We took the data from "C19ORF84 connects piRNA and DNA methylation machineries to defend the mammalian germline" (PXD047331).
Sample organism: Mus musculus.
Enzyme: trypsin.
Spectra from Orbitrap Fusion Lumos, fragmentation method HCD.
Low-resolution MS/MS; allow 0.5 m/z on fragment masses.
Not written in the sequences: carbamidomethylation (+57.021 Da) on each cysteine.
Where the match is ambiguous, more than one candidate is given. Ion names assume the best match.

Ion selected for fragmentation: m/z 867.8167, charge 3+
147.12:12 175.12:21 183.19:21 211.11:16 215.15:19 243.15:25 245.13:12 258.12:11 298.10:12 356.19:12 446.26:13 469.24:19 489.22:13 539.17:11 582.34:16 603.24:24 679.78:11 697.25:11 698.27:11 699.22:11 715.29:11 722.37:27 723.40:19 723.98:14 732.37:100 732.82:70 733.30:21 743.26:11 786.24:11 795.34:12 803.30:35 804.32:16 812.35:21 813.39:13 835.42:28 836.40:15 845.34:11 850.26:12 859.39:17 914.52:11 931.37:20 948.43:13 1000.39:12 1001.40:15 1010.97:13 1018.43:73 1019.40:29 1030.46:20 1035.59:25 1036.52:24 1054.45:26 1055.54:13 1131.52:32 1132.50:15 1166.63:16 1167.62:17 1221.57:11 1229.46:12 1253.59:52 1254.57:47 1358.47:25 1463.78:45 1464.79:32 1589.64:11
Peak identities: 175.12 = y1 +R | 812.35 = y8 | 1054.45 = y12 | 1167.62 = y13 +L | 732.82 = y16^2+ +PSL | 1010.97 = y22^2+ | 243.15 = b2 +EL | 356.19 = b3 +L | 469.24 = b4 +L | 582.34 = b5 +L | 803.30 = b16^2+ | 723.98 = y16-H2O^2+ | 215.15 = a2 | 1001.40 = b22^2+ or y22-H2O^2+ | 813.39 = y8 iso1 | 1055.54 = y12 iso1
ID: ELLLLPQDTGGPSLLGGGAGGPLLAER
Probability correct: 90%
Mass error: +4.2 ppm
Matched intensity: 26%
Backbone bonds with an ion: 10 of 26
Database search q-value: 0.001
Taxon: Mus musculus
Residues the ladder does not order: E1-L2, P6-G11, P12-L14, G17-A19, G20-E26